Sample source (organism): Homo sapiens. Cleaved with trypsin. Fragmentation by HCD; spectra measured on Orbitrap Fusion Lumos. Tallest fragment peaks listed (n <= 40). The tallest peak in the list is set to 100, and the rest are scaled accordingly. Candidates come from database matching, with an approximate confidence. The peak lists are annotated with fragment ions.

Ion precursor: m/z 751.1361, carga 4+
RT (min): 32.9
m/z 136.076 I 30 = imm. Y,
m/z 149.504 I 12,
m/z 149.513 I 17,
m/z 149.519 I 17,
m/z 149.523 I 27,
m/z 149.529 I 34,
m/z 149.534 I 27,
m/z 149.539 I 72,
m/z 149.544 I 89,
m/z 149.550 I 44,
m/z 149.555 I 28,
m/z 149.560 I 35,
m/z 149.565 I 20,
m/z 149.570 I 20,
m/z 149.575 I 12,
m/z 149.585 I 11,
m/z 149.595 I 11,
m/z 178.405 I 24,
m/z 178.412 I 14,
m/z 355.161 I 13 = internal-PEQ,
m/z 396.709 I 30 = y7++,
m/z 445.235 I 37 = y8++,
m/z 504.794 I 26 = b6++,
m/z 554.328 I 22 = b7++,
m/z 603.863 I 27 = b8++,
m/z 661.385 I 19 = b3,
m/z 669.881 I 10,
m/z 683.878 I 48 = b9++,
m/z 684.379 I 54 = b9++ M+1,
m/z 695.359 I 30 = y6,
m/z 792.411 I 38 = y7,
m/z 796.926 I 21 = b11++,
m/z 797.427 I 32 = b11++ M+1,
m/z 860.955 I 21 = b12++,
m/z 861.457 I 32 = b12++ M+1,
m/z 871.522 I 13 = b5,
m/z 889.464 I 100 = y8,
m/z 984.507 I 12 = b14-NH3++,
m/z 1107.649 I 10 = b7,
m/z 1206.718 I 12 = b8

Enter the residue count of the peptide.
23 residues in total.

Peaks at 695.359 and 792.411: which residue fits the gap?
The spacing comes out at 97.052. That corresponds to proline (P), residue mass 97.053.

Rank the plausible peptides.
(tmtpro)-EVQPLHVVC(cam)PEQYTQPPPAQSHR - 99%

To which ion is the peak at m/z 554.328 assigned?
You are looking at b7++ at m/z 554.328, which corresponds to the first 7 residues (EVQPLHV), charge 2+.

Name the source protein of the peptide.
Integrator complex subunit 9 (INTS9, Q9NV88), residues 463 to 485.

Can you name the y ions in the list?
y6, y7 and y8.